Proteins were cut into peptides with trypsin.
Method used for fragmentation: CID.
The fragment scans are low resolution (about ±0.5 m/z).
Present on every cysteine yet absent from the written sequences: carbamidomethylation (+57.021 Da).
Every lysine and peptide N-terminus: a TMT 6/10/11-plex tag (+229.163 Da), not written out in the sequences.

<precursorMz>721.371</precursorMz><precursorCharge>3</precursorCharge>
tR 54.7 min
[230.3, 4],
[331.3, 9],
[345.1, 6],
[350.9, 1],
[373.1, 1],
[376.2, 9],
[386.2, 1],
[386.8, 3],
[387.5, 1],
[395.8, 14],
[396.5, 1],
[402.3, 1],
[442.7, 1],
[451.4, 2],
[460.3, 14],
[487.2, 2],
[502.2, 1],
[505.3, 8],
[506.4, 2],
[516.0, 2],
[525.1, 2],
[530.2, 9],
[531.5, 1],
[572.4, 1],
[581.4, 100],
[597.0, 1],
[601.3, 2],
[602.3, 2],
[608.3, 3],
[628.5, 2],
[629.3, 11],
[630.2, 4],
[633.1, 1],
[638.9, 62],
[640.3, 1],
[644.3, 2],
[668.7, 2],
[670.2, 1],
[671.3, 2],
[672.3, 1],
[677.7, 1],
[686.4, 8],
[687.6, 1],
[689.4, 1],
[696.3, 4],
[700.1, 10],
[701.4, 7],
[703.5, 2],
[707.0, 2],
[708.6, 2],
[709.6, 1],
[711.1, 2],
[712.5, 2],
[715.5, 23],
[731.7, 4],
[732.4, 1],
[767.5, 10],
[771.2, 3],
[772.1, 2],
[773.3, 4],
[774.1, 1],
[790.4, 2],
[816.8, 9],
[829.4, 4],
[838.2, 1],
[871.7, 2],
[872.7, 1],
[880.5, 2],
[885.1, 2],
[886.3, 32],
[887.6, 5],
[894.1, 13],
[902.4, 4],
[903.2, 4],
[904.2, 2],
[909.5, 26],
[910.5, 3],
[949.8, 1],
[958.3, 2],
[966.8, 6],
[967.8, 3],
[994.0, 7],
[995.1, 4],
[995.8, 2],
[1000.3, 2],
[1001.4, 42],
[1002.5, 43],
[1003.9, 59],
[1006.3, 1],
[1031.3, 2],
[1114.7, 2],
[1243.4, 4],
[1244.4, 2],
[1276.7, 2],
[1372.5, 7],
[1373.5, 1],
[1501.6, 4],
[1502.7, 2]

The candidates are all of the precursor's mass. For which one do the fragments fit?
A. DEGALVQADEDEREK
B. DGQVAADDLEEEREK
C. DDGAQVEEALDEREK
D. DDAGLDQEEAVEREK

B, sequence DGQVAADDLEEEREK.

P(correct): 99%
Annotation:
y1 376.2
y2 505.3
y3(2+) 331.3
y4 790.4
y4(2+) 395.8
y5(2+) 460.3
y7(2+) 581.4
y8(2+) 638.9
y9(2+) 696.3
y10(2+) 731.7
y11(2+) 767.5
y12(2+) 816.8
y14(2+) 909.5
b1 345.1
b3 530.2
b4 629.3
b5 700.1
b6 771.2
b7 886.3
b8 1001.4
b9 1114.7
b10 1243.4
b11 1372.5
b12 1501.6
b13(2+) 829.4
b14(2+) 894.1
y2-H2O 487.2
y5-NH3 902.4
prec-H2O(3+) 715.5
y2 isotope 506.4
b4 isotope 630.2
b6 isotope 772.1
b10 isotope 1244.4
b11 isotope 1373.5
b12 isotope 1502.7